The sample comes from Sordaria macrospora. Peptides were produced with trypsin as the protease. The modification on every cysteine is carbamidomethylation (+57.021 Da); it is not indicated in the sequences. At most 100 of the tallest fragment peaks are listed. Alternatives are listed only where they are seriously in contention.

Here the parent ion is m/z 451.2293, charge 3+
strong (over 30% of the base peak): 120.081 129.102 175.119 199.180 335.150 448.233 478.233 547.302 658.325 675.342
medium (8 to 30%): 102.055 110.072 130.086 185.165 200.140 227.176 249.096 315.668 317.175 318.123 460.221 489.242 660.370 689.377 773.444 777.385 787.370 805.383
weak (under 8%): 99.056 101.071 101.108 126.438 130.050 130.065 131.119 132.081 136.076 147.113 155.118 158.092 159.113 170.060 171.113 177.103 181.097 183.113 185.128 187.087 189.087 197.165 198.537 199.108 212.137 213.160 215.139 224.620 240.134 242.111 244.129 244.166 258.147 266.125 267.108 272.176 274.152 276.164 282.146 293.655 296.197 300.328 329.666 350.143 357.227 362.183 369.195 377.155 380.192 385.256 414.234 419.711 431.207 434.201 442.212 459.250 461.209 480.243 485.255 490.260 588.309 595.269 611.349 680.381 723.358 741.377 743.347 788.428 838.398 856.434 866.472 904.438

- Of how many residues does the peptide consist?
  11 residues long.

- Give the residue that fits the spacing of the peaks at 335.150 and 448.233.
  The step is 113.083; leucine or isoleucine (L/I) has residue mass 113.084 and matches it.

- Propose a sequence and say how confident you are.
  1) KM[Oxidation]TTPTEVLCR 99%

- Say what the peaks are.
  175.119 is y1; 335.150 is y2; 448.233 is y3; 224.620 is y3^2; 547.302 is y4; 274.152 is y4^2; 777.385 is y6; 478.233 is b4; 805.383 is b7; 904.438 is b8; 158.092 is y1-17; 318.123 is y2-17; 431.207 is y3-17; 380.192 is y6-18^2; 856.434 is y7-18; 414.234 is b4-64; 460.221 is b4-18; 461.209 is b4-17; 658.325 is b6-18; 329.666 is b6-18^2; 741.377 is b7-64; 787.370 is b7-18; 101.108 is a1; 102.055 is immonium E

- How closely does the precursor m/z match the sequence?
  Using the theoretical m/z of 451.2285, one obtains an error of +1.9 ppm.

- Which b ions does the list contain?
  b4, b7 and b8.

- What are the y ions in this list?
  y1, y2, y3, y4 and y6.

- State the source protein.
  non-specific serine/threonine protein kinase (SMACR_01363, A0A8S8ZYD9), residues 235 to 245.